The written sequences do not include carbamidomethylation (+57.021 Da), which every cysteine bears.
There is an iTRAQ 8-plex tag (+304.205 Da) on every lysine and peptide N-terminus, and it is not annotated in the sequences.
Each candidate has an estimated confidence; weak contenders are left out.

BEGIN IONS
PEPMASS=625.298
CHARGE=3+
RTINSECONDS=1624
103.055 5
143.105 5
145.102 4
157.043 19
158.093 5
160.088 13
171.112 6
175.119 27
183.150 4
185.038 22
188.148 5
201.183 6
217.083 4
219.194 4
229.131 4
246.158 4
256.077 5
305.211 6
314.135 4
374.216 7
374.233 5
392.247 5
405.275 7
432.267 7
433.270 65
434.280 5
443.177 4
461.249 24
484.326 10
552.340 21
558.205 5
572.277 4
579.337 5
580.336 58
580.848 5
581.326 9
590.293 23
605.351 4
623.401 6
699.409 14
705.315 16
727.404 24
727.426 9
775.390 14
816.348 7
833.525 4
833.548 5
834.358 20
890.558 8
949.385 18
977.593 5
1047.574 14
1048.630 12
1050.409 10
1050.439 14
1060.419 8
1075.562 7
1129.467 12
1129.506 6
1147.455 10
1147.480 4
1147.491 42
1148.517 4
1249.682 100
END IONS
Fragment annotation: {"175.119": "y1 +R", "246.158": "y2 +A", "374.216": "y4 +GA", "461.249": "y5 +S", "590.293": "y6 +E", "705.315": "y7 +D", "834.358": "y8 +E", "949.385": "y9 +D", "1050.439": "y10 +T", "1147.491": "y11 +P", "433.270": "b1 +Q", "580.336": "b2 +F", "727.404": "b3 +F", "158.093": "y1-NH3", "229.131": "y2-NH3", "572.277": "y6-H2O", "816.348": "y8-H2O", "1129.467": "y11-H2O", "405.275": "a1", "552.340": "a2", "699.409": "a3", "217.083": "int TD", "314.135": "int PTD", "443.177": "int PTDE", "558.205": "int PTDED", "305.211": "whole tag"}
Match: QFFPTDEDESGAAR
How sure: 99%
Mods: only the fixed ones
Chemical formula: C74[13C]7H120N21[15N]O29
Intensity explained: 54%
Bonds covered: 12 of 13
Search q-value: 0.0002
Protein: Prolyl 4-hydroxylase subunit alpha-2 (P4ha2, Q60716)
Species: Mus musculus
Observed mass: 1872.872 Da

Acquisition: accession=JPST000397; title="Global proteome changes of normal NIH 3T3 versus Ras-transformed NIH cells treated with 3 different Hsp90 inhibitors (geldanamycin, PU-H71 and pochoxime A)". Sample species: Mus musculus. Recorded for this sample: material: cultured fibroblast cells; time: 24 h treatment; medium: DMEM with 10% fetal bovine serum; mixed in run: normal NIH-3T3 and Ras-transformed NIH-3T3 cells treated with vehicle (DMSO), geldanamycin, PU-H71 or pochoxime A. The sample was digested using trypsin. Spectra from TripleTOF 5600.